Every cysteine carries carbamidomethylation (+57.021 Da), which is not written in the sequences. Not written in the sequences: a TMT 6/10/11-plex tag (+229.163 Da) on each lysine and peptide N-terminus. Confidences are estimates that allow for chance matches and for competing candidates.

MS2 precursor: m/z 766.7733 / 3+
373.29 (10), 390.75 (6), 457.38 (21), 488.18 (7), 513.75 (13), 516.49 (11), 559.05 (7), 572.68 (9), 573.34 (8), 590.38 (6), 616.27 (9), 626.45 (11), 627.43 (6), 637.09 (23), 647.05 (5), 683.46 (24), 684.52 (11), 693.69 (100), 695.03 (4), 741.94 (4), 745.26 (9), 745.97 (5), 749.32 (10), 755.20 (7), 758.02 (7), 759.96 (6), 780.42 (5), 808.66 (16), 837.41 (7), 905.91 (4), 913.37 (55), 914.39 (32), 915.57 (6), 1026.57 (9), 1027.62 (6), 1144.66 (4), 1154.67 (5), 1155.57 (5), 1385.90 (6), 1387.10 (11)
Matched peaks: 373.29 = y3, 457.38 = y9^2+, 488.18 = y4, 513.75 = y10^2+, 516.49 = b9^2+, 572.68 = b10^2+, 616.27 = y6, 626.45 = b4, 637.09 = b11^2+, 683.46 = b5, 684.52 = b5 13C, 693.69 = b12^2+, 741.94 = b13^2+, 745.26 = y7, 759.96 = y15^2+, 780.42 = b6, 808.66 = y16^2+, 837.41 = y17^2+, 905.91 = b17^2+, 913.37 = y9, 914.39 = y9 13C, 1026.57 = y10, 1027.62 = y10 13C, 1144.66 = b10, 1154.67 = y11, 1155.57 = y11 13C, 1385.90 = b12
Leading candidate: AVLLGPPPGLQLPAEGADPTR (99%)
Modified residues: only the fixed ones
Error: +1.5 ppm
Matched intensity: 82%
Backbone bonds with an ion: 12 of 20
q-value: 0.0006
Precursor neutral mass: 2297.298 Da
Residues the ladder does not order: A1-L4, P7-G9, G16-A17, P19-R21

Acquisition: Source species: Paratrimastix pyriformis. The sample: material: cells; tmt channels: differential centrifugation subcellular fractions (LOPIT). The sample was digested using trypsin. The fragmentation method was CID, and the measurements were made on Orbitrap Fusion. MS2 resolution: low (0.5 m/z tolerance).